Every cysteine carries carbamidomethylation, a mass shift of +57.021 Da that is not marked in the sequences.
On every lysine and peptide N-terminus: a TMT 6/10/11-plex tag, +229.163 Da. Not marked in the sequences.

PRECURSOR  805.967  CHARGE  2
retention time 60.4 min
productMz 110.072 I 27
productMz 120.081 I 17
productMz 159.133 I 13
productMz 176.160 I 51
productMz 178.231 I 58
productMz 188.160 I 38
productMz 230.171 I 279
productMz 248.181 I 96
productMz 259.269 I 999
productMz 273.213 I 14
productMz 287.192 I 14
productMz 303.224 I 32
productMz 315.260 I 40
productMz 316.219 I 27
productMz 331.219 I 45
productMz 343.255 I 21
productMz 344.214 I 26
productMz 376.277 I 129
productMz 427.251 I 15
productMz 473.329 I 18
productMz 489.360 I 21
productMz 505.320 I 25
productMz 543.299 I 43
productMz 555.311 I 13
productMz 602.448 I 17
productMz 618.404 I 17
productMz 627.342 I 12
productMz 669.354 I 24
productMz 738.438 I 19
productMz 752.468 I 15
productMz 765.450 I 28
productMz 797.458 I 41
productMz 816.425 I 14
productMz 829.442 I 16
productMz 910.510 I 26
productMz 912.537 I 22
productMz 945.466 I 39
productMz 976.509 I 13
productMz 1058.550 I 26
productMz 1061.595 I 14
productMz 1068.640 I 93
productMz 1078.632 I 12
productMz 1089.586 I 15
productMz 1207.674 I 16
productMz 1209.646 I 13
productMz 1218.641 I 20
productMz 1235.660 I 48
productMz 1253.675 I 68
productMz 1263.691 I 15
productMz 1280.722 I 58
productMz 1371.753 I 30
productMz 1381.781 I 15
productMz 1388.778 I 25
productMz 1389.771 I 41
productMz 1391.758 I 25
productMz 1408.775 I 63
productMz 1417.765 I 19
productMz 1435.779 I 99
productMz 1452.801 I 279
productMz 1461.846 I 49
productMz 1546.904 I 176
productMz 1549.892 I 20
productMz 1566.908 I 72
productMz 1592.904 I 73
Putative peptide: TPDRFFLEK (prob. 99%)
Matched intensity: 25% | Backbone bonds with an ion: 6 of 8 | Source protein: DNA-directed RNA polymerase subunit beta' (rpoC, P37871) | Organism: Bacillus subtilis | Measured neutral mass: 1609.919 Da | Order taken from the database: P2-D3
What each peak is: 120.081 imm F, 230.171 intact tag, 303.224 a(1), 331.219 b(1), 376.277 y(1), 505.320 y(2), 543.299 b(3), 618.404 y(3), 797.458 precursor-NH3++, 829.442 b(5)-NH3, 912.537 y(5), 976.509 b(6)-NH3, 1068.640 y(6), 1207.674 a(8), 1218.641 b(8)-NH3, 1235.660 b(8), 1263.691 y(8)-NH3, 1280.722 y(8)

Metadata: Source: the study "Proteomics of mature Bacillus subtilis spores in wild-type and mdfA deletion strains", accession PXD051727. This sample is of Bacillus subtilis PY79 origin. Sample conditions: strain: PY79; material: mature spores; extract: high pH reversed-phase peptide fraction; fraction: 6. Protease for the digest: trypsin. The data come from Orbitrap Fusion.